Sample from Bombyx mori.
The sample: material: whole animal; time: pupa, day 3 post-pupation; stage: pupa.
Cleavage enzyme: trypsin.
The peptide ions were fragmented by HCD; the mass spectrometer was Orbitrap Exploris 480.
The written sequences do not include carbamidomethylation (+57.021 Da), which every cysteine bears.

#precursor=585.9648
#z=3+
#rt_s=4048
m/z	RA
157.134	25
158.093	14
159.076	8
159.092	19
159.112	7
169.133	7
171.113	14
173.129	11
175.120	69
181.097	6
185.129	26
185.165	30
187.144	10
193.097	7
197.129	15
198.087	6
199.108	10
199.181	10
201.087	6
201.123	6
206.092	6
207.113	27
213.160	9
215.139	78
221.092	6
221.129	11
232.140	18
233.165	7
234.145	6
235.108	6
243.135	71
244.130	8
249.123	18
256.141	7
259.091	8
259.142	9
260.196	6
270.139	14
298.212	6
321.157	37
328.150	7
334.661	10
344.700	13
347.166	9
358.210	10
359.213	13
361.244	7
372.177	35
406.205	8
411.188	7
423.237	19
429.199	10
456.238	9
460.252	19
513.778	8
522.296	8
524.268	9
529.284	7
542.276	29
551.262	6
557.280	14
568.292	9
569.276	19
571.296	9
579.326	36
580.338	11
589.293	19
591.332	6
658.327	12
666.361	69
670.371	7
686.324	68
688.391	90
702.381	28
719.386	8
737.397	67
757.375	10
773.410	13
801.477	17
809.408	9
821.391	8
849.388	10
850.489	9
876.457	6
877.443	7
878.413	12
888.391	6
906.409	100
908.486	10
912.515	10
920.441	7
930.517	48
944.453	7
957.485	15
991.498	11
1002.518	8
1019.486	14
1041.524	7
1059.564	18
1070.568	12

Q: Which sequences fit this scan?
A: {"RANNTEYGLASGVFTR": "99%"}

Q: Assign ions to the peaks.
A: 158.093: y1-NH3, 175.120: y1, 244.130: internal SGV, 259.142: y2-NH3, 270.139: b5-H2O 2+, 334.661: b6-H2O 2+, 406.205: y3-NH3, 423.237: y3, 456.238: b4, 529.284: a5, 557.280: b5, 579.326: y5, 658.327: b13-H2O 2+, 666.361: y6, 686.324: b6, 719.386: y7-H2O, 737.397: y7, 821.391: a7, 849.388: b7, 850.489: y8, 878.413: a8, 888.391: b8-H2O, 906.409: b8, 991.498: a9, 1019.486: b9, 1070.568: y10

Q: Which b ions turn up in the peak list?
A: b4, b5, b6, b7, b8 and b9.

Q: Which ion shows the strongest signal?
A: m/z: 906.409 | Ion: b8 | Description: the first 8 residues (RANNTEYG), charge 1+

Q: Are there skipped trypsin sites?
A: 1; cleavage was missed after R1.

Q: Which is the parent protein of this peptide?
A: 10-formyltetrahydrofolate dehydrogenase (A0A8R2M4A7), residues 850 to 865.